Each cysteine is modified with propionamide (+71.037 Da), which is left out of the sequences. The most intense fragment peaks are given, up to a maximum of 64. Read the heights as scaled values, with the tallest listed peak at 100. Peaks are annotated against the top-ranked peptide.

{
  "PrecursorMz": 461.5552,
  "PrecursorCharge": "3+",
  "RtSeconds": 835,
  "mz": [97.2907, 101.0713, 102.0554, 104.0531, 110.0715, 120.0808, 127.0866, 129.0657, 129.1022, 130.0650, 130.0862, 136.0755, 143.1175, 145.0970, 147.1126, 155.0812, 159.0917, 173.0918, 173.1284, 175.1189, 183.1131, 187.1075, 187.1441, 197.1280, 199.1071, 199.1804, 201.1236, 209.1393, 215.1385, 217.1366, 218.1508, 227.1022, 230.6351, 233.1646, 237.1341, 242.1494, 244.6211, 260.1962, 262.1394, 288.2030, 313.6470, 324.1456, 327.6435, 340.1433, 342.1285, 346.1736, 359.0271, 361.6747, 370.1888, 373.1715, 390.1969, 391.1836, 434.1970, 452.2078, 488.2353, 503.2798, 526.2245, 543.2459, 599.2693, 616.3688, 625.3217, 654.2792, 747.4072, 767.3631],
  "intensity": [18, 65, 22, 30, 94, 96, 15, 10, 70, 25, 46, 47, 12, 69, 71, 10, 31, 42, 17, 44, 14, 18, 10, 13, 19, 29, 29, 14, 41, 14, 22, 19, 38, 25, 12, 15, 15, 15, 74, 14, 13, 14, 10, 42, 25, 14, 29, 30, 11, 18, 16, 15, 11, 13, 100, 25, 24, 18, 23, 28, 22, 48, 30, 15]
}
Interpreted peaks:
147.1126,y1
262.1394,y2
391.1836,y3
488.2353,y4
244.6211,y4^2+
340.1433,b3
526.2245,b4
654.2792,b5
327.6435,b5^2+
767.3631,b6
129.1022,y1-H2O
130.0862,y1-NH3
373.1715,y3-H2O
599.2693,y5-NH3
342.1285,internal PED
101.0713,imm. Q
102.0554,imm. E
104.0531,imm. M
110.0715,imm. H
159.0917,imm. W
Candidate peptides:
1. AMHWQLQPEDK	high
Modifications: none
Error: -0.8 ppm
Explained intensity: 45%
Bond coverage: 8 of 10
From protein: Integrin alpha-6 (ITGA6, P23229)
Position in protein: 49-59
Organism: Homo sapiens
Order not shown by the fragments: A1-H3

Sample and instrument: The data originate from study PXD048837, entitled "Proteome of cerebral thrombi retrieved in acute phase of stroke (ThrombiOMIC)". The sample was sourced from Homo sapiens. Conditions of this sample: material: cerebral thrombus; clinical group: acute ischemic stroke with large vessel occlusion; treatment: mechanical thrombectomy; extract: gel portion 130-40 kDa, in-gel tryptic digest. The digest was prepared with trypsin. Note that the data were acquired on Q Exactive with HCD fragmentation.